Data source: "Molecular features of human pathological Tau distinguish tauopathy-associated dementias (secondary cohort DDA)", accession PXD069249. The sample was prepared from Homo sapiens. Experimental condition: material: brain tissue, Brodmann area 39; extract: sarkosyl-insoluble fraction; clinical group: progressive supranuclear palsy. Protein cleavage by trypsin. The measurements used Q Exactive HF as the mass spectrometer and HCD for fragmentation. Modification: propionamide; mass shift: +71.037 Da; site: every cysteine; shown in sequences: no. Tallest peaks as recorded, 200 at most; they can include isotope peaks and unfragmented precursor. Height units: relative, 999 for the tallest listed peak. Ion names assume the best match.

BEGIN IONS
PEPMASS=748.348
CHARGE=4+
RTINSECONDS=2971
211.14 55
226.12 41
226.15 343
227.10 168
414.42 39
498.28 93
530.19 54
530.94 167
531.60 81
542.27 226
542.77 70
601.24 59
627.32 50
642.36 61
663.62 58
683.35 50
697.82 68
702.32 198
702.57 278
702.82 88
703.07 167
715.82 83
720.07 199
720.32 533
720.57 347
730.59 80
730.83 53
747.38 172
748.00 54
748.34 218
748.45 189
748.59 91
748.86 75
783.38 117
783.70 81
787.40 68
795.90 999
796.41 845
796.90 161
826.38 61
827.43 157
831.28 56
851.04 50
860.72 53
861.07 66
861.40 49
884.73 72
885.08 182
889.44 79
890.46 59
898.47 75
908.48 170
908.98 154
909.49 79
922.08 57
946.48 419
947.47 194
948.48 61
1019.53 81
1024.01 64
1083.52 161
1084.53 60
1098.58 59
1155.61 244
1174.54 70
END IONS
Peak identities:
* 498.28 = y4
* 627.32 = y5 +E
* 889.44 = y7 +YV
* 946.48 = y8 +G
* 1083.52 = y9 +H
* 542.27 = y9++
* 795.90 = y14++
* 530.94 = y14+++
* 908.48 = y16++ +PK
* 1024.01 = y18++ +GC
* 1174.54 = y21++ +ADD
* 783.38 = y21+++
* 826.38 = y22+++ +E
* 720.07 = y25++++ +PEC
* 211.14 = b2 +LP
* 787.40 = y14-NH3++
* 748.34 = p++++
* 530.19 = internal PECE
* 542.77 = y9++ isotope
* 720.32 = y25++++ isotope
* 720.57 = y25++++ 2nd isotope
* 748.59 = p++++ isotope
* 796.41 = y14++ isotope
* 796.90 = y14++ 2nd isotope
* 908.98 = y16++ isotope
* 909.49 = y16++ 2nd isotope
* 1084.53 = y9 isotope
Possible sequences:
  LPECEADDGCPKPPEIAHGYVEHSVR	high
Modifications: only the fixed ones
Calculated mass: 2989.3698 Da
Neutral mass: 2989.363 Da
Residues whose order the peaks leave open: E3-C4, A6-D8, G9-C10, P11-K12, P13-A17, Y20-V21, H23-R26